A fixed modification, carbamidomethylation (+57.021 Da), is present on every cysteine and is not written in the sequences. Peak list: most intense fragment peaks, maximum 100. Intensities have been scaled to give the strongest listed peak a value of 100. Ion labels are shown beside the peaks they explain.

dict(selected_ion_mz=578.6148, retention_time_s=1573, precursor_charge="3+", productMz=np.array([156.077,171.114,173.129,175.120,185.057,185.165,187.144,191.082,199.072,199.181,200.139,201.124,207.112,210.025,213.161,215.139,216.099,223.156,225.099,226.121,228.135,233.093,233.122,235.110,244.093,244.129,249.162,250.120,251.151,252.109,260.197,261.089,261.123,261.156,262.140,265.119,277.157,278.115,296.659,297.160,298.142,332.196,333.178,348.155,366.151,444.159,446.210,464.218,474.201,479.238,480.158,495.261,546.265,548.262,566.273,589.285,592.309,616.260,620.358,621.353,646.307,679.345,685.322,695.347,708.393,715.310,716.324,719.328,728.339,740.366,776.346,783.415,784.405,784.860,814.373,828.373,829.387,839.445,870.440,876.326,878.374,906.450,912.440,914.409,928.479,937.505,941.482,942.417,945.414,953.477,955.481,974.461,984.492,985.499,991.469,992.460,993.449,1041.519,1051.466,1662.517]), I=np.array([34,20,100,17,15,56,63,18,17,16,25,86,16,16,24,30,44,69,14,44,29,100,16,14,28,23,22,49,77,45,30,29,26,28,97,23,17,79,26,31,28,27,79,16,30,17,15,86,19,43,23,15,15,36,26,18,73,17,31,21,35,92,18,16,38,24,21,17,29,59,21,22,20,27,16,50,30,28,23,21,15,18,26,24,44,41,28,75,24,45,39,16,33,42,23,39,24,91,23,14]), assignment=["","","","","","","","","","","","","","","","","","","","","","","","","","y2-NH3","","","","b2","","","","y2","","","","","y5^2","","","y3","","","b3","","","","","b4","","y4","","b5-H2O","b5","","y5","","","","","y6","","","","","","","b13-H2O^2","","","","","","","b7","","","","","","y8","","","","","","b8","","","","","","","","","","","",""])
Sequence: HNNISFDNISPYANK (prob. 99%)
Modifications: none; Elemental formula: C76H112N22O25; Calculated monoisotopic mass: 1732.8169 Da; Mass error: +3.3 ppm; Bonds covered: 11 of 14; Precursor neutral mass: 1732.823 Da; Order not shown by the fragments: H1-N2, F6-D7, N14-K15

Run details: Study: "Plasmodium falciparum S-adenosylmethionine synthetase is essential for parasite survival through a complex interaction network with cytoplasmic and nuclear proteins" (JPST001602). Conditions of this sample: organism: Plasmodium falciparum; strain: NF54; extract: streptavidin pull-down of biotinylated proteins; method: nanoLC-MS/MS Orbitrap Exploris 480 DDA positive mode. Proteolysis: trypsin. The data were collected using HCD fragmentation.